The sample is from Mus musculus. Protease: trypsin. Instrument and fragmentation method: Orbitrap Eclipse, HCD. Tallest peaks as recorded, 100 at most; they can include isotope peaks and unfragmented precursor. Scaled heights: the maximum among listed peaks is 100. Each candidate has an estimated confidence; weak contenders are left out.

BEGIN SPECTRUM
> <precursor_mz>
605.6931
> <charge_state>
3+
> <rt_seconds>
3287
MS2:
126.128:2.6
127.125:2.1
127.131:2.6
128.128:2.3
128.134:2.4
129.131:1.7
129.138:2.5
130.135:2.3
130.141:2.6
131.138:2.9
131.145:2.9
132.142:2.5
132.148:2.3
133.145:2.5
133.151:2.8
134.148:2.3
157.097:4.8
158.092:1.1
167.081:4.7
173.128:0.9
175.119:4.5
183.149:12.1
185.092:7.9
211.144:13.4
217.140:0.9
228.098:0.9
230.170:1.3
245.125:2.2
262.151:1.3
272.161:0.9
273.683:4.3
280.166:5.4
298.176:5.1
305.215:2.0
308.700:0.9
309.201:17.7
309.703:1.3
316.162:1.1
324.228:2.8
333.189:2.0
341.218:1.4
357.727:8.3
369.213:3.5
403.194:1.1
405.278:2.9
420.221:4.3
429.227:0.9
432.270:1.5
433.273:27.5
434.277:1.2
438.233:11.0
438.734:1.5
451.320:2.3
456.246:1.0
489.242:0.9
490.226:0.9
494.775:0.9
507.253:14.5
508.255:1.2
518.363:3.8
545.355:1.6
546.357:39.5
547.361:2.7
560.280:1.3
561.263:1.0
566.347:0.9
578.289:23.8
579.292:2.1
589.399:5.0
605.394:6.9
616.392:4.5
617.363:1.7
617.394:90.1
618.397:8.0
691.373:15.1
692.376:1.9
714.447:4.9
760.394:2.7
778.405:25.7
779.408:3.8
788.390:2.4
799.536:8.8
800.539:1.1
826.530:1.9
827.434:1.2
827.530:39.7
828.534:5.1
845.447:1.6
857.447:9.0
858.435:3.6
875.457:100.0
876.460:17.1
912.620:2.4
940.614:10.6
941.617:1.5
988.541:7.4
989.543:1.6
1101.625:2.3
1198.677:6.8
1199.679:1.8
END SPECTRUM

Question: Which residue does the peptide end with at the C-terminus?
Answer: R = arginine.

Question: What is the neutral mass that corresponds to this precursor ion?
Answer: (m/z − 1.00728) × 3 = 1814.057 Da.

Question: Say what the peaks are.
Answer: 126.128 reporter ion, 127.125 reporter ion, 127.131 reporter ion, 128.128 reporter ion, 128.134 reporter ion, 129.131 reporter ion, 129.138 reporter ion, 130.135 reporter ion, 130.141 reporter ion, 131.138 reporter ion, 131.145 reporter ion, 132.142 reporter ion, 132.148 reporter ion, 133.145 reporter ion, 133.151 reporter ion, 134.148 reporter ion, 157.097 internal-PS-CO, 158.092 y1-NH3, 167.081 internal-PS-H2O, 175.119 y1, 183.149 internal-PL-CO, 185.092 internal-PS, 211.144 internal-PL, 245.125 y2-NH3, 262.151 y2, 272.161 internal-SLA, 280.166 internal-LPS-H2O, 298.176 internal-LPS, 305.215 tag ion, 316.162 y3-NH3, 324.228 internal-PLL, 333.189 y3, 369.213 internal-PSLA, 403.194 y4-NH3, 405.278 a1, 420.221 y4, 429.227 y9-H2O(2+), 433.273 b1, 434.277 b1 isotope, 438.233 y9(2+), 438.734 y9(2+) isotope, 456.246 internal-PSLAS, 489.242 y5-H2O, 490.226 y5-NH3, 494.775 y10(2+), 507.253 y5, 508.255 y5 isotope, 518.363 a2, 546.357 b2, 547.361 b2 isotope, 560.280 y6-H2O, 561.263 y6-NH3, 578.289 y6, 579.292 y6 isotope, 589.399 a3, 617.394 b3, 618.397 b3 isotope, 691.373 y7, 692.376 y7 isotope, 714.447 b4, 760.394 y8-H2O, 778.405 y8, 779.408 y8 isotope, 799.536 a5, 800.539 a5 isotope, 827.530 b5, 828.534 b5 isotope, 857.447 y9-H2O, 858.435 y9-NH3, 875.457 y9, 876.460 y9 isotope, 912.620 a6, 940.614 b6, 941.617 b6 isotope, 988.541 y10, 989.543 y10 isotope, 1101.625 y11, 1198.677 y12, 1199.679 y12 isotope

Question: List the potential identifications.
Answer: (tmtpro)-QLAPLLPSLASSASR
Confidence: firm, 99%